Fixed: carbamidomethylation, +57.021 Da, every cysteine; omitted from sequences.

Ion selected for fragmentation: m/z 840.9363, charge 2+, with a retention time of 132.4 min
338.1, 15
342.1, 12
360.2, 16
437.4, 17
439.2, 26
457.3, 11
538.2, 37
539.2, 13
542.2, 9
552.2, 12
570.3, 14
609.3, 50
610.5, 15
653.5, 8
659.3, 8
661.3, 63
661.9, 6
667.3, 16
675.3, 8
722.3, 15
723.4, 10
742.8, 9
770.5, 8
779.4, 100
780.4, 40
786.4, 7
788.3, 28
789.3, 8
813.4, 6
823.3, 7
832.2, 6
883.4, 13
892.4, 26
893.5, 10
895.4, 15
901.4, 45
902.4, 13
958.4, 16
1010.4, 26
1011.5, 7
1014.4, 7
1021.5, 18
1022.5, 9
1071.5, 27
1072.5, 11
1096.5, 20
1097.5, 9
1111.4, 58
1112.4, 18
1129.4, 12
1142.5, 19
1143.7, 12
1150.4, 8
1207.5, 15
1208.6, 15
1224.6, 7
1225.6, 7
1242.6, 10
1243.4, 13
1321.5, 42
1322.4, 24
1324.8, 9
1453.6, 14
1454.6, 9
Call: LIDMGEEIGLATVYR selected as M+1
Conf.: 0.90
Modified residues: none
Elemental formula: C74H122N18O24S
Intensity explained: 52%
Source protein: Ferric uptake regulation protein (fur, P0A9B1)
Taxon: Escherichia coli
Precursor neutral mass: 1679.858 Da (M+1 peak)
Stretches of unproven order: Y14-R15
Identified fragments:
338.1 y(2)
342.1 b(3)
538.2 y(4)
539.2 y(4) iso1
609.3 y(5)
610.5 y(5) iso1
659.3 b(6)
722.3 y(6)
779.4 y(7)
780.4 y(7) iso1
788.3 b(7)
789.3 b(7) iso1
883.4 b(8)-H2O
892.4 y(8)
893.5 y(8) iso1
901.4 b(8)
902.4 b(8) iso1
958.4 b(9)
1021.5 y(9)
1022.5 y(9) iso1
1071.5 b(10)
1072.5 b(10) iso1
1142.5 b(11)
1150.4 y(10)
1207.5 y(11)
1243.4 b(12)
1453.6 y(13)
1454.6 y(13) iso1

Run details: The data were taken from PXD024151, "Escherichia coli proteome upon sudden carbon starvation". The sample was sourced from Escherichia coli. The sample: material: cells. Enzymatic digestion was performed using trypsin. Measured on LTQ Orbitrap Elite (CID). Fragment masses are of low resolution, good to about 0.5 m/z.